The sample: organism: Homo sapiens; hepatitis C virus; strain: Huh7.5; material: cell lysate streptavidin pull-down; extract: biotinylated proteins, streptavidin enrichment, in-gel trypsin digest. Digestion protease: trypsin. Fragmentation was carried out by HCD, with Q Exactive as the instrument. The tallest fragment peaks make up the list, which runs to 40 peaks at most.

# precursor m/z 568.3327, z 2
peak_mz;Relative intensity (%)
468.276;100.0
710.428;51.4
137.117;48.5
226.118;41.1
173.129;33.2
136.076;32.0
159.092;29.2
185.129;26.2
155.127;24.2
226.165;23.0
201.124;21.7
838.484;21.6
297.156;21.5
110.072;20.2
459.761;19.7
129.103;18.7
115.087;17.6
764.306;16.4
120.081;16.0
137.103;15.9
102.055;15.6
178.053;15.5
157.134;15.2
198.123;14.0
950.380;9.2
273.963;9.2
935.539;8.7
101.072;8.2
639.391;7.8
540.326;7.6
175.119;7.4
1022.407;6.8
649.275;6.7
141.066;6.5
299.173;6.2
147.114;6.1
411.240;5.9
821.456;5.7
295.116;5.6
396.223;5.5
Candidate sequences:
1. LSPQAVNSIAK(+8) | 0.99
Mods: a heavy SILAC label on K11 | Calculated monoisotopic mass: 1134.6488 Da | Neutral mass: 1134.651 Da
Peak identities: {"468.276": "y9++", "710.428": "y7", "137.117": "y1-H2O", "226.118": "int PQ", "173.129": "a2", "185.129": "int IA", "155.127": "y1", "226.165": "y2", "201.124": "b2", "838.484": "y8", "297.156": "int PQA", "459.761": "y9-NH3++", "157.134": "int IA-CO", "198.123": "int PQ-CO", "935.539": "y9", "101.072": "immonium Q", "639.391": "y6", "540.326": "y5", "299.173": "int QAV", "411.240": "y8-NH3++", "821.456": "y8-NH3", "396.223": "int PQAV"}